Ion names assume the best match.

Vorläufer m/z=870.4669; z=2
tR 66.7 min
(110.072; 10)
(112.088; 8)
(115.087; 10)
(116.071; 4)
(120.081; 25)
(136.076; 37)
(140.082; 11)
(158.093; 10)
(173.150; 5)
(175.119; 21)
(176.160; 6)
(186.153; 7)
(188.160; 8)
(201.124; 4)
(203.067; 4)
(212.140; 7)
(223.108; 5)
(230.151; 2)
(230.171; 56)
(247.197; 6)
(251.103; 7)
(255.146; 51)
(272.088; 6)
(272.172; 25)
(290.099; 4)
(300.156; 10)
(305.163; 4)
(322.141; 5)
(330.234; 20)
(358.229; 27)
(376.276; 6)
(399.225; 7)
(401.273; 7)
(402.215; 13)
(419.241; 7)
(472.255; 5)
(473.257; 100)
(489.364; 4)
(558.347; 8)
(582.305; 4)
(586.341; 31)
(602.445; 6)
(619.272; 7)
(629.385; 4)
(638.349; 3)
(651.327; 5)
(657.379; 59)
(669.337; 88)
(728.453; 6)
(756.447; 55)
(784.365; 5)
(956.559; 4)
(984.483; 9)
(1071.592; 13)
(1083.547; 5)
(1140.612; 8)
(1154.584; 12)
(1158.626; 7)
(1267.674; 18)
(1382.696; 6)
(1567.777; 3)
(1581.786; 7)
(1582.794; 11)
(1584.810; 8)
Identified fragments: 473.257 b2, 669.337 y5, 657.379 b4, 230.171 whole tag, 756.447 b5, 255.146 y2-NH3, 136.076 imm. Y, 586.341 b3, 358.229 b1, 272.172 y2, 120.081 imm. F, 175.119 y1, 330.234 a1, 1267.674 y11, 402.215 y3-NH3, 1071.592 b8, 1154.584 y10, 300.156 internal-DIA, 158.093 y1-NH3, 984.483 y8, 1140.612 b9-H2O, 558.347 a3, 112.088 imm. R-NH3, 251.103 internal-SY, 419.241 y3, 1158.626 b9, 399.225 internal-DIAV, 1382.696 y12, 728.453 a5, 272.088 internal-SDS-H2O, 651.327 y5-H2O, 1083.547 y9, 223.108 internal-SY-CO, 784.365 y6, 582.305 y4, 203.067 internal-SD, 629.385 a4, 201.124 internal-IS, 290.099 internal-SDS, 956.559 b7
Sequence: (+229.16)-QDIAVISDSYFPR
Match confidence: 99%
Mods: a TMT 6/10/11-plex tag on the N-terminus | Calculated mass: 1738.9093 Da | Matched intensity: 84% | Bond coverage: 11 of 12 | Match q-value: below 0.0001 | Source protein: Laminin subunit gamma-1 (Lamc1, P02468) | Position in protein: 543-555 | Species: Mus musculus | Precursor neutral mass: 1738.919 Da

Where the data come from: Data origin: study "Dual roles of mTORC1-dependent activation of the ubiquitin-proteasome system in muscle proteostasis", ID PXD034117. Origin (species): Mus musculus. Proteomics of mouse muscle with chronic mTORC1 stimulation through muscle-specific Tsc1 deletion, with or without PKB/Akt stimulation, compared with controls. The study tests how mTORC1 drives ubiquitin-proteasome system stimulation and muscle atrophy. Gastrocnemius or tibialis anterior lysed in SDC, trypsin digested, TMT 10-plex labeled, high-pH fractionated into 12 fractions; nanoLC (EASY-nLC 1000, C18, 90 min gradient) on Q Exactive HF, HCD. The protein sample was treated with trypsin for digestion. Data acquired on Q Exactive HF.